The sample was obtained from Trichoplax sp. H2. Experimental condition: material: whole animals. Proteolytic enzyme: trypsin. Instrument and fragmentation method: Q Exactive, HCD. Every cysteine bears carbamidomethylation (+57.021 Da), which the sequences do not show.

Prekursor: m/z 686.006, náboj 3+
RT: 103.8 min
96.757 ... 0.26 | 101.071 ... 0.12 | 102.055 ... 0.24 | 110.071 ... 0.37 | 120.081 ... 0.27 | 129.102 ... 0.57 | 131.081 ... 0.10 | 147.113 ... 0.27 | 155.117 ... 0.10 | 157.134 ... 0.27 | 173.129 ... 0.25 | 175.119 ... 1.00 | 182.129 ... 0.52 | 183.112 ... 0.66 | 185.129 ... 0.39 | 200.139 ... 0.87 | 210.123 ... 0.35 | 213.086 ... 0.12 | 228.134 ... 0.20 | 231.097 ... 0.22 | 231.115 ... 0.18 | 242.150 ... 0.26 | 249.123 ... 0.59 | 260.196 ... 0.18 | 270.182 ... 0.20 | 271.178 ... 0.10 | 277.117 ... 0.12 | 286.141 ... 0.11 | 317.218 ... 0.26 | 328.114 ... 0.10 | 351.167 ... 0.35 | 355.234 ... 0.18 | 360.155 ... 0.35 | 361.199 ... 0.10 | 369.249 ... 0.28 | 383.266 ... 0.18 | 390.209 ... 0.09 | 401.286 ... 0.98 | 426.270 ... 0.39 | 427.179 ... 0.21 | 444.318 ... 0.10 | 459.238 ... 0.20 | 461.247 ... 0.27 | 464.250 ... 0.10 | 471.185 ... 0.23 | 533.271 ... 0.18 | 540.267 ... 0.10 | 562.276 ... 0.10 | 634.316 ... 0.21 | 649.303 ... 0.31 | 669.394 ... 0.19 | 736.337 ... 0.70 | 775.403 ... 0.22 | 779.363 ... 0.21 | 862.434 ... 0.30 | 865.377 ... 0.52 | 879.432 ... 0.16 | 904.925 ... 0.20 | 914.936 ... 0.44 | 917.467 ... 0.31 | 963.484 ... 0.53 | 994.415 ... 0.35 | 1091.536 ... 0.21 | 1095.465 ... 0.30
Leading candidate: QVASLVDDHQTSGGSIATNR, probability 99%
Modifications: none
Formula: C83H138N28O33
Monoisotopic mass: 2054.9981 Da
Bonds covered: 10 of 19
From protein: Acyl-coenzyme A oxidase (TRIADDRAFT_57233, B3RYV9)
Location: 328-347
Labelled peaks:
- 101.071: a1
- 110.071: Imm-H
- 175.119: y1
- 200.139: a2
- 210.123: b2-18
- 228.134: b2
- 271.178: a3
- 390.209: y3
- 461.247: y4
- 775.403: y8
- 779.363: y15^2
- 862.434: y9
- 879.432: y17^2
- 914.936: y18^2
- 963.484: y10
- 1091.536: y11
Likely also present: EFTEESSSNWR [z=2] - b2 277.117, y2 361.199, y4 562.276, y5 649.303, y6 736.337, y7 865.377, y8 994.415, y9 1095.465